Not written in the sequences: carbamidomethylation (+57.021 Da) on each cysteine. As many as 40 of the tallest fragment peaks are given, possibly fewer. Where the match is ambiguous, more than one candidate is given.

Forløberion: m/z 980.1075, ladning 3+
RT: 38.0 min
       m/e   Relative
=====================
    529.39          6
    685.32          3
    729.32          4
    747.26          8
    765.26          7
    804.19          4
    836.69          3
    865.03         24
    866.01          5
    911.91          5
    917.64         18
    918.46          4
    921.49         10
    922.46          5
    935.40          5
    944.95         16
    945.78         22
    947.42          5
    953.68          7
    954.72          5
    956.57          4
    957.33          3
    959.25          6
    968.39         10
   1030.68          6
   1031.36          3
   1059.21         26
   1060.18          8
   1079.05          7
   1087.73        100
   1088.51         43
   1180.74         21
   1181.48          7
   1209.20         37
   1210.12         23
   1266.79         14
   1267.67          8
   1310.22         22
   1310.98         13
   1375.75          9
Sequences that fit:
1. TSMSDGWGGSMIGTEFSDIMYGVPKER, probability 99%
Mods: none
Chemical formula: C126H192N32O43S3
Error: +0.8 ppm
Share of listed intensity explained: 58%
Cleavages seen: 12 of 26
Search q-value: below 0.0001
Observed mass: 2937.301 Da
Order not fixed by the main ion series: T1-S2, S10-M11, T14-V23, P24-R27
Identified fragments:
529.39  y_4
747.26  b_7-H2O
765.26  b_7
836.69  y_14(2+)
865.03  y_15(2+)
917.64  y_25(3+)
921.49  y_16(2+)
1030.68  y_18(2+)
1059.21  y_19(2+)
1087.73  y_20(2+)
1180.74  y_21(2+)
1209.20  y_22(2+)
1266.79  y_23(2+)
1310.22  y_24(2+)
1375.75  y_25(2+)

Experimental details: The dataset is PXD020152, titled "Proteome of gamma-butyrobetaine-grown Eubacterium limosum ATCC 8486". This one is from Eubacterium limosum. Experimental condition: strain: ATCC 8486; genome: CP019962.1; material: cells; treatment: gamma-butyrobetaine as growth substrate; dose: 50 mM; medium: defined anaerobic low salt medium. Protein digestion was performed with trypsin. For these measurements the instrument was Orbitrap Fusion. Expect fragment mass errors of up to 0.5 m/z.